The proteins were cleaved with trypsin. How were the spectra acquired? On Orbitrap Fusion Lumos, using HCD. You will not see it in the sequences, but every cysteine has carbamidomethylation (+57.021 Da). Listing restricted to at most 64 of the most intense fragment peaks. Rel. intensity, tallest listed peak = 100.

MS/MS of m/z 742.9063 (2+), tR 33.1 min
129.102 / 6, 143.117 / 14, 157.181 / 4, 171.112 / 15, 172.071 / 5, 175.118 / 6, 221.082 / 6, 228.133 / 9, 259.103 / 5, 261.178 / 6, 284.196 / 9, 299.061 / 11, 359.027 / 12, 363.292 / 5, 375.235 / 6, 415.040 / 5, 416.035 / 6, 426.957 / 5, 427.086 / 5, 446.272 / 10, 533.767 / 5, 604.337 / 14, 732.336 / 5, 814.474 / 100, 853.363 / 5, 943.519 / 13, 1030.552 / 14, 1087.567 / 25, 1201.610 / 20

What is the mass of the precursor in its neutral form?
A neutral mass of 1483.798 Da follows from (m/z − 1.00728) × 2.

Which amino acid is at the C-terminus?
R (arginine).

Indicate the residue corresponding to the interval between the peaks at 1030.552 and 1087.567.
The residue mass of glycine (G) is 57.021, which matches the gap of 57.015.

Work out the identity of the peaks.
y1 +R	175.118
y3 +TV	375.235
y4 +A	446.272
y6 +SA	604.337
y8 +PI	814.474
y9 +E	943.519
y10 +S	1030.552
y11 +G	1087.567
y12 +N	1201.610
b2 +AV	171.112
b3 +L	284.196
a2	143.117
internal-NG	172.071
internal-LN	228.133
internal-NGS	259.103

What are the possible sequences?
AVLNGSEPISAATVR [99%]